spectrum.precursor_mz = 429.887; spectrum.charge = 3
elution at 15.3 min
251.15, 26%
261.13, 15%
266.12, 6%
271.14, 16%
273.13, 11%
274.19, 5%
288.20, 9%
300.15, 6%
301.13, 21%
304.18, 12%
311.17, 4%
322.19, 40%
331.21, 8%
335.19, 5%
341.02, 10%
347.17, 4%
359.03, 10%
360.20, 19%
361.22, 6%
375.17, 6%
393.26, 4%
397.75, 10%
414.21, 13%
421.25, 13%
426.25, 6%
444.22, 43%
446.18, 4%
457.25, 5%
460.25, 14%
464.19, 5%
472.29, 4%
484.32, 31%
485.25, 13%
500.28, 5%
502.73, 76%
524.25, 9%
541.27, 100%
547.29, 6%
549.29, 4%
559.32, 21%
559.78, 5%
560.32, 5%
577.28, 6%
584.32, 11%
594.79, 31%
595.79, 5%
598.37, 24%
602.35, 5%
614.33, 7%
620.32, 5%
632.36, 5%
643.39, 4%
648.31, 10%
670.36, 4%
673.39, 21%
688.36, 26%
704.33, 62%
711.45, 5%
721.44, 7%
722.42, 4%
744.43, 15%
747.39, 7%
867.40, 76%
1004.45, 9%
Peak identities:
251.15 IH internal
271.14 y5^2
273.13 HY-CO internal
301.13 HY internal
322.19 AIH internal
347.17 y3
393.26 a4
414.21 IHY internal
421.25 b4
444.22 y4
464.19 HYY internal
485.25 AIHY internal
502.73 y8^2
524.25 y5-NH3
541.27 y5
577.28 IHYY internal
584.32 b5
594.79 y10^2
704.33 y6
747.39 b6
867.40 y7
1004.45 y8
Proposed sequence: VAIHYYPPRGD
Confidence in the match: firm
Molecular formula: C60H86N16O16 | Matched intensity: 60% | Protein: Myo-inositol-1-phosphate synthase (MXAN_0452, Q1DF51) | Organism: Myxococcus xanthus | Observed mass: 1286.639 Da | Residues the ladder does not order: A2-I3, R9-D11

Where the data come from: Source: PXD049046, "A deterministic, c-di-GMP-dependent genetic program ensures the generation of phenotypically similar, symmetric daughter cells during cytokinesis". Sample organism: Myxococcus xanthus. Experimental condition: material: cells; treatment: biotin 100 µM and cephalexin 35 µg/ml; time: 4 h; medium: 1% CTT liquid medium; extract: streptavidin enrichment of biotinylated proteins, on-bead tryptic digest. The protein sample was treated with trypsin for digestion. The peptide ions were fragmented by HCD; the mass spectrometer was Orbitrap Exploris 480.